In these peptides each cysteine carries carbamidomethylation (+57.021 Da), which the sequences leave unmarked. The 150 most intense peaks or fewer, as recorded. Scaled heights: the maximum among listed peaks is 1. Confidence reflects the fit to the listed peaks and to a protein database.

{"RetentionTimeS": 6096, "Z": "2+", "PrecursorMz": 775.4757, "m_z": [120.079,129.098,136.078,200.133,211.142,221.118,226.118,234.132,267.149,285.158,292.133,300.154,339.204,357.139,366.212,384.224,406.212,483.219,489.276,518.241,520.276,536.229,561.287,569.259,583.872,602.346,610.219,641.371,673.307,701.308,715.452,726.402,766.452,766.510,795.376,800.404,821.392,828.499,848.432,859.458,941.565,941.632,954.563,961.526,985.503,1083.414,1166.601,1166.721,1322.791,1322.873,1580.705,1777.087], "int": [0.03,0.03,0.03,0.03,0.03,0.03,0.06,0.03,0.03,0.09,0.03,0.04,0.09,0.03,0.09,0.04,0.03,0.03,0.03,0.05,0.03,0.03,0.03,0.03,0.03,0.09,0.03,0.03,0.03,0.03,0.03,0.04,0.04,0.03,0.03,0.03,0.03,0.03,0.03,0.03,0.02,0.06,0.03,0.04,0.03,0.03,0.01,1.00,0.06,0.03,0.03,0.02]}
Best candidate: QVGVPQILILLSGGR (90%)
Modified residues: none | Elemental formula: C70H124N20O19 | Mass error: +1.1 ppm | Bond coverage: 6 of 14 | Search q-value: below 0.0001
Assignments:
ion	m/z
internal PQ	226.118
b3-H2O	267.149
b3	285.158
internal PQI	339.204
b4-H2O	366.212
b4	384.224
y5	489.276
y11++	583.872
y7	715.452
y9	941.632
y11	1166.721
y13	1322.791

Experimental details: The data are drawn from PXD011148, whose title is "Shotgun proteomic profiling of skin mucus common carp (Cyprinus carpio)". Source organism: Cyprinus carpio. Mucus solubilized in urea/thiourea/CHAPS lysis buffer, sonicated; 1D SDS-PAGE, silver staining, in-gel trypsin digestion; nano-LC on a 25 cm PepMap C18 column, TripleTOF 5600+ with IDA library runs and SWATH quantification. The protease used was trypsin. For these measurements the instrument was TripleTOF 5600.